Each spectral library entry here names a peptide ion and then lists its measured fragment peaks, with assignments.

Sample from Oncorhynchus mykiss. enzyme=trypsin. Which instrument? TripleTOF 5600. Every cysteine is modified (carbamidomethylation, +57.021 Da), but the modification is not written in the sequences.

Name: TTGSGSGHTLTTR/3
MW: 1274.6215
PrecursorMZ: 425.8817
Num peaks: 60
201.1223 3
203.1043 20 b2
215.1439 2
216.1312 2
232.1404 4
234.1051 2
235.1035 2
240.1385 4
241.1302 3
242.1083 5
275.9220 6
311.1487 4
353.2049 4
353.8987 7
354.8802 4
365.2065 5
369.1982 6
371.8071 7
377.2127 9 y3
389.8087 20
405.2052 13
407.8084 13
416.7133 9
417.2232 7
417.7051 9
436.7460 6
465.2420 19 y9++
470.2460 10
470.2479 5
483.1919 4
487.2160 5
490.2928 11 y4
519.2602 5
530.2970 4
544.2812 5
578.7873 6 y12-H2O++
591.3471 33 y5
608.3051 8
655.3313 5
665.3715 4
680.2676 6
705.3173 5
710.4138 3
719.3366 4
720.3419 6
723.3333 24
724.3754 2
728.3911 6 y6
729.4124 4
737.3555 2
738.3362 2
785.4329 12 y7
872.4590 4 y8
929.4745 11 y9
1016.5080 2 y10
1016.5167 17
1055.5385 20 y11-H2O
1073.5319 100 y11
1174.5795 19 y12
1257.6310 30
Confidence in the match: very strong, 99%

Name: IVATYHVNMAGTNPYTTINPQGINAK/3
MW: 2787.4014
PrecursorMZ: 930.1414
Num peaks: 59
213.1645 22
215.1463 9
219.1537 9
228.1342 9 IN internal
233.1323 23
239.1850 9
245.1157 9
246.0963 9
254.1515 13
272.1723 9
283.1342 13
332.1979 27 y3
344.1634 26
351.1333 14
375.1613 17
381.1508 13
390.2141 27
445.2126 22
473.2184 9 ATYH internal
502.2930 18 y5
513.3345 18
548.3096 18 b5
572.2905 13
581.3074 19 PQGINA internal
624.3005 13
630.3594 13 y6
657.4001 13
685.3792 46 b6
686.2932 9
727.4153 87 y7
817.3800 13
824.4549 23
841.4526 100 y8
842.4731 22
900.4290 13
954.5367 23 y9
956.4335 13
1012.4396 13
1029.5221 31 b9
1055.5448 32
1100.5610 54 b10
1101.5906 18
1112.6116 13
1156.6136 45 y11
1157.6692 9
1160.5127 13
1240.6030 27 b12-H2O
1241.6802 14
1259.6293 18
1319.7063 32 y12
1327.6506 13
1331.7115 9
1344.6608 13
1354.6263 18
1372.6719 64 b13
1399.7400 9 y13-NH3
1416.7590 13 y13
1418.7130 9
1498.6976 5
Confidence in the match: very strong, 99%

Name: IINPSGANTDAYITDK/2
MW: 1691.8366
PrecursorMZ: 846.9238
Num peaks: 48
204.0892 11
227.1768 44 b2
228.1326 17
234.1232 11
242.1128 11 PSG internal
262.1288 22
290.1100 11
303.1414 11
341.2224 28 b3
359.1950 17
402.1527 17
473.2877 17
476.2603 17
476.2986 11
497.2910 11
580.2415 17
617.2708 17
639.3160 23
659.2827 11
660.2825 11
661.2839 17
710.3803 39 y6
775.3546 17
776.3647 50
819.3717 28
825.4097 11 y7
877.3648 21
926.4390 33 y8
976.4351 13
1037.4568 11
1040.4930 28 y9
1071.4771 11
1086.4653 11
1091.4979 11
1111.5510 22 y10
1168.5580 56 y11
1216.1083 11
1255.5608 11 y12
1256.5825 17
1265.5261 11
1352.6329 100 y13
1352.6426 28
1353.7310 6
1354.6346 11
1449.6664 11 y14-NH3
1466.7058 22 y14
1467.6603 17
1478.6718 6
Confidence in the match: very strong, 99%

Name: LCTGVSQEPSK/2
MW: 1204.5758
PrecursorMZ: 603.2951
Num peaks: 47
213.0863 15
218.0913 8
229.1039 8
230.1455 8
246.1257 8 a2
249.1004 8
257.0886 15
258.1182 8
258.1460 11
260.1978 27
273.1933 11
274.1188 15 b2
313.1849 11 y3-H2O
331.1947 31 y3
344.1706 19
390.1931 11
391.2072 8
414.1827 11 b4-H2O
429.2508 11
457.2605 14
549.7552 15
585.3514 11
586.2679 11
588.3121 11
675.3434 59 y6
774.3823 12 y7
774.4266 12
815.4033 11
831.4185 49 y8
832.3917 11
842.3792 11
849.3442 19
861.4069 8
870.4213 8
888.4545 8
905.4703 11
932.4589 100 y9
943.4481 8
947.4196 8
948.4174 24
983.4827 8
1075.4836 8 y10-NH3
1075.5383 4
1077.5558 8
1092.4779 15 y10
1276.6316 4
1422.6372 4
Confidence in the match: very strong, 99%

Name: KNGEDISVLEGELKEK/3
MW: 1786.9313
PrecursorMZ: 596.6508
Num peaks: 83
202.0822 5
203.0977 4
207.1172 5
209.0957 7
213.1554 4
215.1389 5
216.1497 4
226.1169 5 b2-NH3
229.0887 5
231.1011 14
233.1648 5
235.1155 11
240.1374 18
243.1470 14 b2
244.1542 9
258.1485 11 y2-H2O
276.1592 9 y2
300.1544 8 LEG internal
333.1731 9
339.1317 7
353.1526 7
362.1395 7
367.1978 20
404.2490 20 y3
429.1906 11
429.2327 11 SVLE internal
471.2155 12
517.3290 25 y4
527.2178 11 b5-NH3
544.2388 44 b5
557.2947 12
576.3088 12
589.2900 14
590.3010 12
617.3221 20
618.3178 18
619.3223 23
629.3282 23 a6
657.3277 29 b6
668.3166 11
703.4012 96 y6
709.3268 11
726.3451 62 b7-H2O
727.3396 13 b7-NH3
744.3582 53 b7
798.4171 11
803.4091 14
804.3800 35
808.3640 11
813.4359 14
814.4274 20 y7-H2O
825.4127 12 b8-H2O
830.4157 11 y15++
832.4387 100 y7
843.4268 66 b8
844.4601 34
845.3986 9
862.4119 9
863.4144 12
932.4842 12
945.5269 88 y8
945.5408 13
946.5163 12
956.4841 9
961.5035 11
962.4866 21
979.4609 12
990.4692 23
992.4567 7
1007.5654 5
1029.3866 5
1044.5724 9
1044.6274 5
1077.5291 4
1085.5532 4 b10
1088.5436 5
1089.4912 4
1114.5939 4 y10-NH3
1131.6178 20 y10
1132.6823 5
1133.6180 4
1150.5336 4
1485.7096 2
Confidence in the match: very strong, 99%